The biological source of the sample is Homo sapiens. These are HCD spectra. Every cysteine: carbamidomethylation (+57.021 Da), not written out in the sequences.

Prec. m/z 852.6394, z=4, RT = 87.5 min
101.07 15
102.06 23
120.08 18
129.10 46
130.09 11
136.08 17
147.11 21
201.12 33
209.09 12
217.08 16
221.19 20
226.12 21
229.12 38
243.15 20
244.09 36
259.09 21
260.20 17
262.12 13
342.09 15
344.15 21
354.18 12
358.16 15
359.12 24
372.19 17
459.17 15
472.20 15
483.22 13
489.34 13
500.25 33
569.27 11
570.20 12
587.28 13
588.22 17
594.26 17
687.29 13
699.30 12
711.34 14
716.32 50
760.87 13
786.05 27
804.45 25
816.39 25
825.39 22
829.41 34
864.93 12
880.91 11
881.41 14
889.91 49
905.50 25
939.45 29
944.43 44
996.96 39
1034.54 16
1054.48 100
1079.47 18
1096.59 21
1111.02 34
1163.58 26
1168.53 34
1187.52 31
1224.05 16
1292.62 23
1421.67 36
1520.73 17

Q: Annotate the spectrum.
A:
147.11 → y(1)
260.20 → y(2)
489.34 → y(4)
804.45 → y(7)
905.50 → y(8)
1034.54 → y(9)
1163.58 → y(10)
1292.62 → y(11)
1421.67 → y(12)
711.34 → y(12)++
1520.73 → y(13)
760.87 → y(13)++
825.39 → y(14)++
889.91 → y(15)++
939.45 → y(16)++
996.96 → y(17)++
1054.48 → y(18)++
1111.02 → y(19)++
1168.53 → y(20)++
243.15 → b(2)
372.19 → b(3)
500.25 → b(4)
587.28 → b(5)
716.32 → b(6)
829.41 → b(7)
944.43 → b(8)
1187.52 → b(10)
594.26 → b(10)++
129.10 → y(1)-H2O
130.09 → y(1)-NH3
816.39 → y(14)-H2O++
880.91 → y(15)-H2O++
881.41 → y(15)-NH3++
1224.05 → y(21)-NH3++
226.12 → b(2)-NH3
354.18 → b(3)-H2O
483.22 → b(4)-NH3
569.27 → b(5)-H2O
699.30 → b(6)-NH3
201.12 → int. LD-CO
217.08 → int. SE
229.12 → int. LD
244.09 → int. DQ
259.09 → int. EE
344.15 → int. DLD
358.16 → int. ELD
359.12 → int. DQD
459.17 → int. DLDD
472.20 → int. LDQD
101.07 → Imm-Q
102.06 → Imm-E

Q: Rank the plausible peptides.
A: NKEQSELDQDLDDVEEVEEEETGEETKLK
Match confidence: 0.99

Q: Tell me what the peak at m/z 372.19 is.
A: m/z: 372.19 | Ion: b(3) | Description: the first 3 residues (NKE), charge 1+